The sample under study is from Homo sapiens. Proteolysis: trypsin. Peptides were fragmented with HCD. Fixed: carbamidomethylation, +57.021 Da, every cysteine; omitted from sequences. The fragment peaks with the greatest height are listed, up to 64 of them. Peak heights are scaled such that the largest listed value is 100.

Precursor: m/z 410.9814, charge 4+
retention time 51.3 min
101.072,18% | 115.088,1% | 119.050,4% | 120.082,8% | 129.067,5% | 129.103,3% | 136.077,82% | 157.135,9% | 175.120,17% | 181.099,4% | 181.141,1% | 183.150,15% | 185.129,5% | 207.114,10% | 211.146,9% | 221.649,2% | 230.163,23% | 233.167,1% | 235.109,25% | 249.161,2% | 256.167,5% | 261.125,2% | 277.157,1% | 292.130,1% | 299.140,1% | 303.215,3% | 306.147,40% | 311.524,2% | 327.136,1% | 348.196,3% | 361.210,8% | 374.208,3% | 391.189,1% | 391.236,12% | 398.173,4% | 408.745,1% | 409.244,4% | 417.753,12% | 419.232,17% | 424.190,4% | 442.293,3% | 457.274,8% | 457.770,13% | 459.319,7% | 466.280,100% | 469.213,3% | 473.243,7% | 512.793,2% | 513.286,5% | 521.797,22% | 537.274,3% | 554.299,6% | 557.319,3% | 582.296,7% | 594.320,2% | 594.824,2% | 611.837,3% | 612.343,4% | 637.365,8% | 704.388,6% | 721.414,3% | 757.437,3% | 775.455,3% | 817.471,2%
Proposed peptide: YAALYQPLFDKRR
ID confidence: near certain, 99%
PTMs: none
Formula: C77H117N21O19
Calculated mass: 1639.8835 Da
Precursor error: +7.9 ppm
Explained intensity: 88%
Source protein: Nucleosome assembly protein 1-like 4 (NAP1L4, Q99733)
Residues: 95-107
Organism: Homo sapiens
Measured neutral mass: 1639.896 Da
Order taken from the database: Y1-A2, F9-D10, K11-R12
Fragment annotation: imm Q at 101.072 | imm F at 120.082 | imm Y at 136.077 | internal-AL-CO at 157.135 | y1 at 175.120 | internal-PL-CO at 183.150 | internal-AL at 185.129 | a2 at 207.114 | internal-PL at 211.146 | y3-NH3++ at 221.649 | y3++ at 230.163 | b2 at 235.109 | internal-LY-CO at 249.161 | internal-AAL at 256.167 | internal-LY at 277.157 | internal-YQ at 292.130 | b3 at 306.147 | internal-ALY at 348.196 | y5++ at 361.210 | a4 at 391.236 | y6-H2O++ at 408.745 | y6-NH3++ at 409.244 | y6++ at 417.753 | b4 at 419.232 | y3-NH3 at 442.293 | y7-H2O++ at 457.274 | y7-NH3++ at 457.770 | y3 at 459.319 | y7++ at 466.280 | internal-PLFD at 473.243 | y8-NH3++ at 521.797 | a5 at 554.299 | y4-NH3 at 557.319 | b5 at 582.296 | y9++ at 611.837 | y9++ M+1 at 612.343 | y5-NH3 at 704.388 | y5 at 721.414 | internal-PLFDKR at 757.437 | y6-NH3 at 817.471